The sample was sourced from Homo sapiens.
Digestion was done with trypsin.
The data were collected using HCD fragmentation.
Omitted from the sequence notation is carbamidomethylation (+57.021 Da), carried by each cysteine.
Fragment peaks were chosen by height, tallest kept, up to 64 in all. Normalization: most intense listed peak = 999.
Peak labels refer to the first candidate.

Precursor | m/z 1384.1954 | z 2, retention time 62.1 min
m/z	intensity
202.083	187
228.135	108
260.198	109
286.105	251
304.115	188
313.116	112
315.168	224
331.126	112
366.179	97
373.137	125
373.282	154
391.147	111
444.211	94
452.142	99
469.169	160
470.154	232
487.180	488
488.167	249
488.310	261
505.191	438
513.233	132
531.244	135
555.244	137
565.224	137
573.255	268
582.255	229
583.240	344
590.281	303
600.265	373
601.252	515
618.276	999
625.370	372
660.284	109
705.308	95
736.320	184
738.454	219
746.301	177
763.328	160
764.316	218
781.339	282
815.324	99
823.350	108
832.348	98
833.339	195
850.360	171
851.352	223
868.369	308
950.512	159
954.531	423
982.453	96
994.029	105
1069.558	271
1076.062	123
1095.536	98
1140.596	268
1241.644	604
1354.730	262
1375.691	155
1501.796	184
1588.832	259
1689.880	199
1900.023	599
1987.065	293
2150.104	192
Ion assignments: y2 +IK at 260.198, y3 +I at 373.282, y4 +D at 488.310, y5 +H at 625.370, y6 +L at 738.454, y8 +SE at 954.531, y9 +D at 1069.558, y10 +A at 1140.596, y11 +T at 1241.644, y12 +I at 1354.730, y13 +F at 1501.796, y14 +S at 1588.832, y15 +T at 1689.880, y17 +PL at 1900.023, y17 2+ at 950.512, y18 +S at 1987.065, y18 2+ at 994.029, y19 +Y at 2150.104, b3 +SSE at 304.115, b4 +S at 391.147, b5 +N at 505.191, b6 +I at 618.276, b7 +Y at 781.339, b8 +S at 868.369, b3-H2O at 286.105, b4-H2O at 373.137, b5-H2O at 487.180, b5-NH3 at 488.167, b6-H2O at 600.265, b6-NH3 at 601.252, b7-H2O at 763.328, b7-NH3 at 764.316, b8-H2O at 850.360, b8-NH3 at 851.352, a6 at 590.281, precursor-NH3 2+ at 1375.691, internal SN at 202.083, internal NI at 228.135, internal ESN-H2O at 313.116, internal SNI at 315.168, internal ESN at 331.126, internal LHD at 366.179, internal ESNI at 444.211
Best match: SSESNIYSPLTSFITADSELHDIIK
Certainty: 0.99
Modified residues: none | Formula: C122H191N29O44 | Mass error: +5.9 ppm | Intensity explained: 78% | Protein match: Probable methyltransferase-like protein 25 (METTL25, Q8N6Q8) | Measured neutral mass: 2766.376 Da